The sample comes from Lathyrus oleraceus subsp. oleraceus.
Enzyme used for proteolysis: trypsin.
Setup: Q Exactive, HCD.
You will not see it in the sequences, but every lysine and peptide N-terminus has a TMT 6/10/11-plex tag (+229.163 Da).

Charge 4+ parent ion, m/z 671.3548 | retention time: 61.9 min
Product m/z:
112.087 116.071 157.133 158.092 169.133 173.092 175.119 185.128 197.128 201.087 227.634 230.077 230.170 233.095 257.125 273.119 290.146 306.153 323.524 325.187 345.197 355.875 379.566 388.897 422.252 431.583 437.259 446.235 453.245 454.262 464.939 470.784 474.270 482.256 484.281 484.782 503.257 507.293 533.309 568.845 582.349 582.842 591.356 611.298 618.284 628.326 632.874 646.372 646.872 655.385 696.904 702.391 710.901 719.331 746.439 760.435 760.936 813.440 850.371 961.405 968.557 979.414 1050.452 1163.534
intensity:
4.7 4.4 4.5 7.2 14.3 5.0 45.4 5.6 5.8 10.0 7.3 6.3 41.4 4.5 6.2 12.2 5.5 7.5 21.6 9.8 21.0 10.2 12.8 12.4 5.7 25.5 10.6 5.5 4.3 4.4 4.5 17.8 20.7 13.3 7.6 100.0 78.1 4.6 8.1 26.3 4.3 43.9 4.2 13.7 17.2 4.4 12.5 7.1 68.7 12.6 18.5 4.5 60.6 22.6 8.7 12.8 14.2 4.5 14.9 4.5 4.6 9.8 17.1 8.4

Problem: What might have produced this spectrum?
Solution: DHEKPVQQVIAEMTN[+0.9840]GGVDR - firm

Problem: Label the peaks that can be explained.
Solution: 175.12 is y1 | 290.15 is y2 | 446.24 is y4 | 503.26 is y5 | 618.28 is y6 | 719.33 is y7 | 850.37 is y8 | 979.41 is y9 | 1050.45 is y10 | 1163.53 is y11 | 345.20 is b1 | 482.26 is b2 | 611.30 is b3 | 306.15 is b3(2+) | 968.56 is b4 | 484.78 is b4(2+) | 323.52 is b4(3+) | 533.31 is b5(2+) | 355.88 is b5(3+) | 582.84 is b6(2+) | 388.90 is b6(3+) | 646.87 is b7(2+) | 431.58 is b7(3+) | 710.90 is b8(2+) | 474.27 is b8(3+) | 760.44 is b9(2+) | 507.29 is b9(3+) | 158.09 is y1-NH3 | 273.12 is y2-NH3 | 961.41 is y9-H2O | 702.39 is b8-NH3(2+) | 454.26 is a2 | 157.13 is internal IA-CO | 169.13 is internal PV-CO | 173.09 is internal AE-CO | 185.13 is internal IA | 197.13 is internal PV | 201.09 is internal AE | 230.08 is internal N[+0.9840]GG | 233.10 is internal MT | 257.13 is internal QQ | 325.19 is internal PVQ | 453.25 is internal PVQQ | 112.09 is imm(R-NH3) | 230.17 is intact tag | 760.94 is b9(2+)+i

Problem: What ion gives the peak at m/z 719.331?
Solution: The ion at m/z 719.331 is y7, corresponding to the last 7 residues (TNGGVDR), charge 1+.

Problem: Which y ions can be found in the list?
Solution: y1, y2, y4, y5, y6, y7, y8, y9, y10 and y11.